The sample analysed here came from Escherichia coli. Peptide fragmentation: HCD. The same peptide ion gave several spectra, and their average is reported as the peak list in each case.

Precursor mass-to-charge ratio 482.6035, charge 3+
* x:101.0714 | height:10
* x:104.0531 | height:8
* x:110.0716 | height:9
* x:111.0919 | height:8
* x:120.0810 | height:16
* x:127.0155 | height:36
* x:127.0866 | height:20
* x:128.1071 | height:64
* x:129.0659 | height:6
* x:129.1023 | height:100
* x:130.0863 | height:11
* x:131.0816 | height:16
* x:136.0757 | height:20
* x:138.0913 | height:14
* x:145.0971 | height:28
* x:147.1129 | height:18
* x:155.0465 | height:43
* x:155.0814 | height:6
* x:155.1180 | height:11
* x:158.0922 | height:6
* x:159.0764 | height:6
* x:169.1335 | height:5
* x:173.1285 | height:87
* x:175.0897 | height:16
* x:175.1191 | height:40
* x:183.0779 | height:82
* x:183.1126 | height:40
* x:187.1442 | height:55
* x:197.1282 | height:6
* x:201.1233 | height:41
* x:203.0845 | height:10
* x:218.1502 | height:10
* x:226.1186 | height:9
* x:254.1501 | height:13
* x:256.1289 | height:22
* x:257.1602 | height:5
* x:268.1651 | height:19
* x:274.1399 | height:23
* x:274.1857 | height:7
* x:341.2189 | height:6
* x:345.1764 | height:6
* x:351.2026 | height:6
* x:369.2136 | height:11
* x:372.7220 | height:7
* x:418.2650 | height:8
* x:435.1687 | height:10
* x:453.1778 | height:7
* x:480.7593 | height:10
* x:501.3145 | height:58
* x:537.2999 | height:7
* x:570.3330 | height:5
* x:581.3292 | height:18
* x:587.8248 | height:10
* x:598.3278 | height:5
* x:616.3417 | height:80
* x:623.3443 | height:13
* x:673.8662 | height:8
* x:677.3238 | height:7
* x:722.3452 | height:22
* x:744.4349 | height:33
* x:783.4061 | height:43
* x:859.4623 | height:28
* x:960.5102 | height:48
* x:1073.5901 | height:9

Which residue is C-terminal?
Arginine, i.e. R.

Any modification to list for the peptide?
Yes, the peptide has deamidation on N9.

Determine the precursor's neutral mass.
Take the m/z, subtract 1.00728, multiply what remains by 3, and you get 1444.789 Da.

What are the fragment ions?
175.1191: y1 | 274.1857: y2 | 501.3145: y5 | 616.3417: y6 | 744.4349: y7 | 372.7220: y7^2 | 859.4623: y8 | 960.5102: y9 | 480.7593: y9^2 | 537.2999: y10^2 | 587.8248: y11^2 | 623.3443: y12^2 | 673.8662: y13^2 | 201.1233: b2 | 158.0922: y1-NH3 | 257.1602: y2-NH3 | 183.1126: b2-H2O | 254.1501: b3-H2O | 173.1285: a2 | 256.1289: int(TAT-H2O) | 274.1399: int(TAT) | 345.1764: int(TDK)

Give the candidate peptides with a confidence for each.
VTATITDKN[Deamidated]GAVVR
Certainty: 0.99

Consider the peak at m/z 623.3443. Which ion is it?
The ion at m/z 623.3443 is y12^2, corresponding to the last 12 residues (ATITDKNGAVVR), charge 2+.

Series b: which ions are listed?
b2.

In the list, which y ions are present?
y1, y2, y5, y6, y7, y8, y9, y10, y11, y12 and y13.